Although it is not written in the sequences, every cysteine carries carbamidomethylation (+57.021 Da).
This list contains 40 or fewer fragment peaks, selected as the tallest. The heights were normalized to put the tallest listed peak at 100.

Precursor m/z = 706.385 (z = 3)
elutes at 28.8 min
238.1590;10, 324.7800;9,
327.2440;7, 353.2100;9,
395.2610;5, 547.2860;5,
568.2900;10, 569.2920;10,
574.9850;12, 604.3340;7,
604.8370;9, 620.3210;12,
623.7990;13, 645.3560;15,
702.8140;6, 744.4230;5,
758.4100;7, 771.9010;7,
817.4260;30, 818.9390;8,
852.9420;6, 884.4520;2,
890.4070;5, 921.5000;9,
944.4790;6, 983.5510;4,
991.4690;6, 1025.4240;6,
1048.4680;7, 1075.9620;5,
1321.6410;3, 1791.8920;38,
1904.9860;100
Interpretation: VIISAPSKDAPM[Oxidation]FVVGVNEK [90%]
Mods: oxidation on M12; Elemental formula: C95H157N23O29S; Intensity explained: 58%; Precursor neutral mass: 2116.133 Da; Order not shown by the fragments: V1-I2, P6-K8, D9-A10, P11-F13, V15-N18, E19-K20
Fragment ions:
ion	m/z
b(4)-H2O	395.2610
y(10)^2	568.2900
y(6)	645.3560
y(7)	744.4230
y(15)^2	817.4260
y(16)^2	852.9420
b(18)^2	921.5000
y(18)-NH3^2	944.4790
y(12)	1321.6410
y(17)	1791.8920
y(18)	1904.9860

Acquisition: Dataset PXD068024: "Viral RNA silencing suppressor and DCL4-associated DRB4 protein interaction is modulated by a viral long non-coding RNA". This one is from Nicotiana benthamiana. Agroinfiltrated leaves; biotin 200 µM for 6 h; RIPA lysis, desalting, streptavidin bead enrichment, on-bead trypsin digestion; nanoElute 2 with timsTOF Pro 2, DDA. Anti-Flag immunoprecipitation runs on Q Exactive Plus. Experimental condition: material: leaf; treatment: TurboID-EYFP-p14 (bait); extract: streptavidin enrichment of biotinylated proteins; dose: 200 µM biotin; time: 40 h post-infiltration plus 6 h biotin; method: timsTOF Pro 2, DDA. Digestion was done with trypsin.